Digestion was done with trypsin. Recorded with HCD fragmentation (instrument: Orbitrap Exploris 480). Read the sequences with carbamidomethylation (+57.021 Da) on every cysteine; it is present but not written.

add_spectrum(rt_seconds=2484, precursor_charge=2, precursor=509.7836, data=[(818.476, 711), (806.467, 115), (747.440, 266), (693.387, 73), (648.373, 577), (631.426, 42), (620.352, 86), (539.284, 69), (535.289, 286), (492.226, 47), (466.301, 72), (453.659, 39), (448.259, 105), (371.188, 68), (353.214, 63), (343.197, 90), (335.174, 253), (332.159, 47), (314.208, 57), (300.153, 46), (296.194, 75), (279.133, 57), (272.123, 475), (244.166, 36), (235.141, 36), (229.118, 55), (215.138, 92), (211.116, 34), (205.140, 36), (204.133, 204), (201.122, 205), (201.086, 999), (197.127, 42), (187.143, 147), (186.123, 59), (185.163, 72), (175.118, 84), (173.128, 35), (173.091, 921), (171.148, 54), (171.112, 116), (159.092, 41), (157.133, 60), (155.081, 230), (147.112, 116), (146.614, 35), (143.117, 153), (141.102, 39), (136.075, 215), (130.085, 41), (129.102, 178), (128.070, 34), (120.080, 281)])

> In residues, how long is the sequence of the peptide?
It has 10 residues.

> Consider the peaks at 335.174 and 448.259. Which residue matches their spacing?
The residue mass of leucine or isoleucine (L/I) is 113.084, which matches the gap of 113.085.

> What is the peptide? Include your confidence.
AEAVLSLMGK
Estimated confidence: 0.99

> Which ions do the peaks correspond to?
129.10 (y1-H2O); 130.09 (y1-NH3); 143.12 (internal AV-CO); 147.11 (y1); 171.11 (internal AV); 173.09 (a2); 173.13 (internal LS-CO); 186.12 (y2-H2O); 201.09 (b2); 201.12 (internal LS); 204.13 (y2); 272.12 (b3); 296.19 (internal LSL-H2O); 300.15 (internal EAV); 314.21 (internal LSL); 335.17 (y3); 343.20 (a4); 371.19 (b4); 448.26 (y4); 535.29 (y5); 648.37 (y6); 747.44 (y7); 818.48 (y8)

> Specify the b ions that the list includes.
b2, b3 and b4.

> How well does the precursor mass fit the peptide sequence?
m/z (calc) = 509.7837; error = -0.2 ppm.

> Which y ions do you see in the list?
y1, y2, y3, y4, y5, y6, y7 and y8.

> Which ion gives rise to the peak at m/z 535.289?
m/z 535.289 is y5: the last 5 residues (SLMGK), charge 1+.